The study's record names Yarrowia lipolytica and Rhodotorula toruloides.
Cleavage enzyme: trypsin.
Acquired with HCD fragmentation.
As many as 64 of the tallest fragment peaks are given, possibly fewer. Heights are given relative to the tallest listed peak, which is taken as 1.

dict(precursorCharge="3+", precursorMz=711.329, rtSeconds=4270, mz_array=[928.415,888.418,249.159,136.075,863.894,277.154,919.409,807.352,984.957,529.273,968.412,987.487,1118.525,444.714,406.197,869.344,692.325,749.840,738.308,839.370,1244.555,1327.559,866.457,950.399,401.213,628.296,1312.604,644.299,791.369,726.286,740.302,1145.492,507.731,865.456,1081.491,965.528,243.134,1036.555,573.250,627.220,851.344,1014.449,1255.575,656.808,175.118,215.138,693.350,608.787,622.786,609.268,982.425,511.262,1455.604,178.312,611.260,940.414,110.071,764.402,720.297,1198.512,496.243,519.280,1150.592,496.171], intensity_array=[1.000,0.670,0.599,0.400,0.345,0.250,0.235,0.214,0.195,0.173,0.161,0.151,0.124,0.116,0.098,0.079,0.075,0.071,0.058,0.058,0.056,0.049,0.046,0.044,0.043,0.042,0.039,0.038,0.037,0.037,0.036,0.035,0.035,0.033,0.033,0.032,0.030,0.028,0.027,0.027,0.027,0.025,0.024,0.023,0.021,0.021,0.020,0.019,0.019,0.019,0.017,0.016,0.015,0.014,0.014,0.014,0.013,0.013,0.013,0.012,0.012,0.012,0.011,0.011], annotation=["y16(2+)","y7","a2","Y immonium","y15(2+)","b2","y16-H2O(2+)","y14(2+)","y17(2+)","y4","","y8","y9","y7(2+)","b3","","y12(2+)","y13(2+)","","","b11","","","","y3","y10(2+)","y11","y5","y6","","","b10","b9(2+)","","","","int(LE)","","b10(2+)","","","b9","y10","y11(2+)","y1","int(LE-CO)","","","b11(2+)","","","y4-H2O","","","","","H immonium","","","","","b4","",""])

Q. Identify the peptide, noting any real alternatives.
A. YLELDDAGHMVPFDQPER (99%)

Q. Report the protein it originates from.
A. Carboxypeptidase (AAT19DRAFT_15894, A0A2T0A546, Rhodotorula toruloides), residues 545 to 562 (other genes whose proteins hold it: 1).

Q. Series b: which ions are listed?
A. b2, b3, b4, b9, b10 and b11.

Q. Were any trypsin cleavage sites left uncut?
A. Missed sites: 0.